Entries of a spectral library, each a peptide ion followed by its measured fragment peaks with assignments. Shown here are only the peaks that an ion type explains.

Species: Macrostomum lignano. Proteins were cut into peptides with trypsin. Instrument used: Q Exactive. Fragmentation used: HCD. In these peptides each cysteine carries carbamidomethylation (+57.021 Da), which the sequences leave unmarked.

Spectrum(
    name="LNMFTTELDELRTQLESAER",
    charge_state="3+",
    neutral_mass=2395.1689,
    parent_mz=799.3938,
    peaks=[(101.071, 7, "imm Q"), (102.055, 8, "imm E"), (104.053, 15, "imm M"), (112.087, 6, "imm R-NH3"), (120.081, 59, "imm F"), (175.119, 31, "y1"), (200.140, 10, "a2"), (211.108, 18, "b2-NH3"), (215.139, 7, "int EL-CO"), (228.135, 100, "b2"), (242.151, 9, "int QL"), (243.134, 7, "int EL"), (249.123, 5, "int FT"), (342.147, 7, "b3-NH3"), (359.176, 15, "b3"), (462.231, 18, "y4"), (601.829, 15, "y10(2+)"), (666.350, 29, "y11(2+)"), (723.865, 9, "y12(2+)"), (780.407, 21, "y13(2+)"), (844.929, 14, "y14(2+)"), (895.451, 27, "y15(2+)"), (937.466, 6, "y16-NH3(2+)"), (945.975, 56, "y16(2+)"), (1010.498, 7, "y17-H2O(2+)"), (1019.509, 42, "y17(2+)"), (1085.029, 23, "y18(2+)"), (1085.531, 36, "y18(2+) iso1"), (1142.048, 6, "y19(2+)")]
)
Confidence in the match: 0.99

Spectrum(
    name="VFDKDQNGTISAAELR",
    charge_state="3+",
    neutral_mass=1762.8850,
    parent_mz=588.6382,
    peaks=[(101.072, 8, "imm Q"), (102.055, 11, "imm E"), (120.081, 61, "imm F"), (158.092, 6, "y1-NH3"), (175.119, 25, "y1"), (219.149, 43, "a2"), (247.144, 15, "b2"), (271.176, 7, "y2-NH3"), (288.203, 39, "y2"), (359.156, 8, "int DKD"), (417.246, 8, "y3"), (488.283, 25, "y4"), (559.323, 28, "y5"), (646.352, 100, "y6"), (759.438, 28, "y7"), (917.503, 8, "y9")]
)
Confidence in the match: 0.99

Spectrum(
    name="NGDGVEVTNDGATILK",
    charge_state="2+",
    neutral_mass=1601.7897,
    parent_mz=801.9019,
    peaks=[(129.102, 100, "y1-H2O"), (130.086, 25, "y1-NH3"), (144.077, 10, "a2"), (147.113, 33, "y1"), (155.045, 23, "b2-NH3"), (172.072, 48, "b2"), (230.077, 12, "int GDG"), (260.197, 29, "y2"), (269.088, 18, "b3-H2O"), (270.072, 22, "b3-NH3"), (287.098, 22, "b3"), (326.110, 10, "b4-H2O"), (327.094, 29, "b4-NH3"), (344.120, 48, "b4"), (373.280, 21, "y3"), (415.192, 22, "a5"), (426.160, 16, "b5-NH3"), (443.188, 12, "b5"), (474.328, 19, "y4"), (602.389, 31, "y6"), (932.507, 39, "y9"), (1031.571, 26, "y10"), (1160.607, 19, "y11")]
)
Confidence in the match: 0.99

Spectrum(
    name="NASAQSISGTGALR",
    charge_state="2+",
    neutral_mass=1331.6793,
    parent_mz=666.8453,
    peaks=[(101.072, 17, "imm Q"), (131.082, 16, "int AS-CO"), (141.066, 29, "int AS-H2O"), (158.093, 87, "a2"), (159.077, 19, "int AS"), (169.061, 22, "b2-NH3"), (173.128, 8, "int SI-CO"), (175.119, 38, "y1"), (186.088, 100, "b2"), (198.088, 8, "int QS-H2O"), (200.104, 11, "int AQ"), (201.123, 11, "int SI"), (216.098, 6, "int QS"), (255.109, 59, "b3-H2O"), (256.093, 7, "b3-NH3"), (269.124, 11, "int SAQ-H2O"), (271.176, 6, "y2-NH3"), (273.119, 19, "b3"), (287.135, 13, "int SAQ"), (288.204, 5, "y2"), (326.146, 32, "b4-H2O"), (344.155, 5, "b4"), (374.165, 10, "int SAQS"), (416.261, 12, "y4"), (574.331, 34, "y6"), (661.363, 91, "y7"), (774.450, 29, "y8"), (861.480, 60, "y9"), (972.510, 6, "y10-NH3"), (989.538, 28, "y10"), (1060.579, 24, "y11"), (1147.612, 16, "y12")]
)
Confidence in the match: 0.99

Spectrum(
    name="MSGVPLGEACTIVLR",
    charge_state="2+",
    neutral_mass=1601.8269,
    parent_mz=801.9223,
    peaks=[(102.055, 9, "imm E"), (104.053, 26, "imm M"), (175.119, 55, "y1"), (191.084, 18, "a2"), (201.069, 27, "b2-H2O"), (219.080, 60, "b2"), (226.119, 9, "int SGV-H2O"), (244.128, 10, "int SGV"), (258.091, 100, "b3-H2O"), (268.166, 21, "int PLG"), (276.102, 80, "b3"), (288.203, 11, "y2"), (347.175, 91, "a4"), (375.169, 12, "b4"), (397.209, 20, "int PLGE"), (614.840, 25, "y11(2+)"), (761.435, 10, "y6"), (832.470, 17, "y7"), (1018.537, 49, "y9"), (1131.615, 11, "y10"), (1228.673, 74, "y11")]
)
Confidence in the match: 0.99